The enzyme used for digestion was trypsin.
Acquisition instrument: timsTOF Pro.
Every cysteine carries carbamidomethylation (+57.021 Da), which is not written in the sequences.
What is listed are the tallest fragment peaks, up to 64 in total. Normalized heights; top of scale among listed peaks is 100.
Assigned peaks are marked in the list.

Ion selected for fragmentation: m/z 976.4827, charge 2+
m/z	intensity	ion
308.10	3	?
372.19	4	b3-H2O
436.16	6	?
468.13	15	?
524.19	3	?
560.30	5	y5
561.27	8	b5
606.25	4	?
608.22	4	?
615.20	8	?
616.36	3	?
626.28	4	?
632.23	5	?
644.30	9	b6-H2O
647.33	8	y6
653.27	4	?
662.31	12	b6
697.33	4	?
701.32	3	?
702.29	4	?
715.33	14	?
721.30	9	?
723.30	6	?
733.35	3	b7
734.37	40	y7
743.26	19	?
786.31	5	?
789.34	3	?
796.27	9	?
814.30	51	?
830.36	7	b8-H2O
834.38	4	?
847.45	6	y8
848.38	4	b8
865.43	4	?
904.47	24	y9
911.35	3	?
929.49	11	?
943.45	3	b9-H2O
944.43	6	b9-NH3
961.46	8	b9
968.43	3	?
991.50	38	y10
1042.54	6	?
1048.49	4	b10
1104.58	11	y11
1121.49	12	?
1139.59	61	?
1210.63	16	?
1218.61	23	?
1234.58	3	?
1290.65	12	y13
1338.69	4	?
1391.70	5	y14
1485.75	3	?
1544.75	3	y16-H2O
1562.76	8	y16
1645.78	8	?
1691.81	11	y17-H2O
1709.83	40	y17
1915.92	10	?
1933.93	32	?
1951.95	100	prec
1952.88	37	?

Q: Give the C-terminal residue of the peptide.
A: The residue is lysine (K).

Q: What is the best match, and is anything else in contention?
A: EIFGNTADLSGISSNEGLK, probability 0.99
Probable second peptide in the scan: CFCFQAPPAEEELVQK/2 at m/z 976.95, with b2 308.10, b3 468.13, b4 615.20, y5 616.36, b5 743.26, b6 814.30, b7 911.35, y9 1042.54, y10 1139.59, y11 1210.63, y12 1338.69, y13 1485.75, y14 1645.78